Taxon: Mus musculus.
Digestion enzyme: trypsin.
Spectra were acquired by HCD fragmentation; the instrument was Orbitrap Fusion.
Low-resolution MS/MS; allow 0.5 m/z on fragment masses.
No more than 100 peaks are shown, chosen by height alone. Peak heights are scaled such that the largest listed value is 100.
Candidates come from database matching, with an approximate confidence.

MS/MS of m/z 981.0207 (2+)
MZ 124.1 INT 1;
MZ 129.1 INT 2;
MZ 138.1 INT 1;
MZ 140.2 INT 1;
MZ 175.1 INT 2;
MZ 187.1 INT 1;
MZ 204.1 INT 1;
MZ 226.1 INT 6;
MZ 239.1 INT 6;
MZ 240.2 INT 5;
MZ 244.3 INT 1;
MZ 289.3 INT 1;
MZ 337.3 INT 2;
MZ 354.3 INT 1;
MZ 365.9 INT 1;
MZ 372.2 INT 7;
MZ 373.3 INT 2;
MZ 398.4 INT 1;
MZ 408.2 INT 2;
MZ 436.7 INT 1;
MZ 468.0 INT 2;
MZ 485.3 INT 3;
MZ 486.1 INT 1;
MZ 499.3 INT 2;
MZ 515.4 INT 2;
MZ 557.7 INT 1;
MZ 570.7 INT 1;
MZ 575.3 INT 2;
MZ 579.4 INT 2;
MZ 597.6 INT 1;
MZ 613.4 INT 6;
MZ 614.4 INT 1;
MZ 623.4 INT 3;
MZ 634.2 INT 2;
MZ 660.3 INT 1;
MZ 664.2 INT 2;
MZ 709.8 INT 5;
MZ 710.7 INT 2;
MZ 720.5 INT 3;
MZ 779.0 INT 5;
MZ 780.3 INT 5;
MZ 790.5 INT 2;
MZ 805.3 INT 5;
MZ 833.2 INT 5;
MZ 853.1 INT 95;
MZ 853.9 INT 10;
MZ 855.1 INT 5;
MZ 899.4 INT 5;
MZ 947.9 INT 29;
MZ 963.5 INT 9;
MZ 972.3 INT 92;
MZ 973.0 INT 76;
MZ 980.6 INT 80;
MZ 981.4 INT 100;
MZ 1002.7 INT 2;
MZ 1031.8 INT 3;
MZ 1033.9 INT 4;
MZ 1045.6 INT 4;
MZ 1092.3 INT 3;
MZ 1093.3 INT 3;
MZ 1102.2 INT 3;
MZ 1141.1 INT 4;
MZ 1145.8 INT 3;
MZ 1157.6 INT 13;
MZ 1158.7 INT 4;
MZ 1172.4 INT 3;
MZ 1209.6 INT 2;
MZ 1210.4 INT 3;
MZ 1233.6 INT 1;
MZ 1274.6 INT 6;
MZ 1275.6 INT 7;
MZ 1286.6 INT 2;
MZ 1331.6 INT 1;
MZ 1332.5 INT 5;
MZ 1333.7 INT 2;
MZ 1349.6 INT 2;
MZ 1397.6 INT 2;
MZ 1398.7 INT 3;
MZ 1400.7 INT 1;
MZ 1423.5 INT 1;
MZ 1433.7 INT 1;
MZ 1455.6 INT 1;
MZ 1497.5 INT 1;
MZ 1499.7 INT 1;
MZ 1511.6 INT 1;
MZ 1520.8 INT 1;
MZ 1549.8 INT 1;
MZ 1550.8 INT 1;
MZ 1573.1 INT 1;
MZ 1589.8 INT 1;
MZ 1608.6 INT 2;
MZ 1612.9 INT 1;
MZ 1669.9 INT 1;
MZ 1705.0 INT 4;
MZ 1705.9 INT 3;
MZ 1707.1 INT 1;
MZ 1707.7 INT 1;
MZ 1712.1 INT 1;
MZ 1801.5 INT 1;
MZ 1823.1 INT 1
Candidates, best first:
1. QKPPEAEVQPEDGALPKK | strong, 90%
Error: +0.1 ppm; Backbone bonds with an ion: 5 of 17; Species: Mus musculus; Order not shown by the fragments: Q1-K2, P3-E7, V8-D12, G13-A14, P16-K18
Fragment ions: 372.2 is y3 | 485.3 is y4 | 613.4 is y6 | 1705.0 is y16 | 853.1 is y16++ | 780.3 is b7 | 129.1 is y1-H2O | 239.1 is b2-H2O | 634.2 is b6-NH3 | 623.4 is a6 | 972.3 is precursor-H2O++ | 973.0 is precursor-NH3++ | 373.3 is y3 iso1 | 486.1 is y4 iso1 | 614.4 is y6 iso1 | 1705.9 is y16 iso1